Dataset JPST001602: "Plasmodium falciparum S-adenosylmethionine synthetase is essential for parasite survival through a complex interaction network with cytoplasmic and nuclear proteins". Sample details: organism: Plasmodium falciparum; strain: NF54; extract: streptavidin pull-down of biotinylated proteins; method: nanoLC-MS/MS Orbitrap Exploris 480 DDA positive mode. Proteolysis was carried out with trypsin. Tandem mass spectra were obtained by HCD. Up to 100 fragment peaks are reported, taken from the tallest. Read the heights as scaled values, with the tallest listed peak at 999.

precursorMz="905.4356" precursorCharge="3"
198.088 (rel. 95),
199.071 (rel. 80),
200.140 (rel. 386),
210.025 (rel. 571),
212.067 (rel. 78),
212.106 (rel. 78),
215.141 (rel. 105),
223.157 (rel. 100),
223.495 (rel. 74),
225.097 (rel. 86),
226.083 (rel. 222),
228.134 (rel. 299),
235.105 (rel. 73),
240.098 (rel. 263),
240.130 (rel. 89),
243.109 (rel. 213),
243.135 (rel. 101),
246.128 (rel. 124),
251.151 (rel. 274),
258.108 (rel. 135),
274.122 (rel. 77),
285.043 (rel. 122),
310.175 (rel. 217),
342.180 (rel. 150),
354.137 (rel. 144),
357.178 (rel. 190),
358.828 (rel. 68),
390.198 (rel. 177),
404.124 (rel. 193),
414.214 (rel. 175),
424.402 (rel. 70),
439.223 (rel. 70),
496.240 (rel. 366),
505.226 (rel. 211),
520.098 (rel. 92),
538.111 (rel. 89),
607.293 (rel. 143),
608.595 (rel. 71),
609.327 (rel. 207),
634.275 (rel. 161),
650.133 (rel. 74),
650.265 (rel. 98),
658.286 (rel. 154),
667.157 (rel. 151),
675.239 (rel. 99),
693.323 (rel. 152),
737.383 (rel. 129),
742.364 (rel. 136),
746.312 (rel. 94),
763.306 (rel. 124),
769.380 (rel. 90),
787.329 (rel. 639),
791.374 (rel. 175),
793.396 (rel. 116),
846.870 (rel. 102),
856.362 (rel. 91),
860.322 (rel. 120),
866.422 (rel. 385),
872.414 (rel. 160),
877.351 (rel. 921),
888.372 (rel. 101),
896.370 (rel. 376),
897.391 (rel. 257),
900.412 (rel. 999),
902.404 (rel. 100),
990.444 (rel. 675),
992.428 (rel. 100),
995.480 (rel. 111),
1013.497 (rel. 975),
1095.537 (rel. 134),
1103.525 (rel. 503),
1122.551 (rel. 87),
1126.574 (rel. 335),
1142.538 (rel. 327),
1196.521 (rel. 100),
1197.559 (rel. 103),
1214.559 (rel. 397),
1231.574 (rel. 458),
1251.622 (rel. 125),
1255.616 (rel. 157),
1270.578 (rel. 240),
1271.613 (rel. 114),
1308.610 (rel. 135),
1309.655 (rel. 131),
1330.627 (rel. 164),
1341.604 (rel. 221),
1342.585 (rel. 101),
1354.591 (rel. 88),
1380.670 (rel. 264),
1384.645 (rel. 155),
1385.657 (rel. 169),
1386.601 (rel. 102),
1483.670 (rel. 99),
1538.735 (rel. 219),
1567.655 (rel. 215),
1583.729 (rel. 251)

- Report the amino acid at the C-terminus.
  K = lysine.

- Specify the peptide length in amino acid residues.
  The peptide has 22 residues.

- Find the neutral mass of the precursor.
  Result 2713.285 Da; calc: (m/z − 1.00728) × 3.

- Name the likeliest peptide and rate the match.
  * IHYDEEIIEQNVQLINEEDNEK, probability 99%

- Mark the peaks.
  200.140: VQ-CO internal, 215.141: EI-CO internal, 223.157: a2, 228.134: VQ internal, 240.098: EQ-H2O internal, 243.109: QN internal, 243.135: EI internal, 251.151: b2, 258.108: EQ internal, 342.180: QNV internal, 357.178: INE internal, 390.198: y3, 414.214: b3, 505.226: y4, 607.293: y10-H2O++, 634.275: y5, 658.286: b5, 742.364: b12++, 763.306: y6, 787.329: b6, 860.322: y7-NH3, 872.414: a7, 877.351: y7, 900.412: b7, 990.444: y8, 995.480: b8-H2O, 1013.497: b8, 1103.525: y9, 1142.538: b9, 1214.559: y10-NH3, 1231.574: y10, 1270.578: b10, 1384.645: b11, 1385.657: b11 isotope

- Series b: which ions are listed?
  b2, b3, b5, b6, b7, b8, b9, b10, b11 and b12.

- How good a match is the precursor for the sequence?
  The calculated m/z equals 905.4312; accordingly, the error equals +4.8 ppm.

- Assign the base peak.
  The peak at m/z 900.412 is assigned to b7, which represents the first 7 residues (IHYDEEI), charge 1+.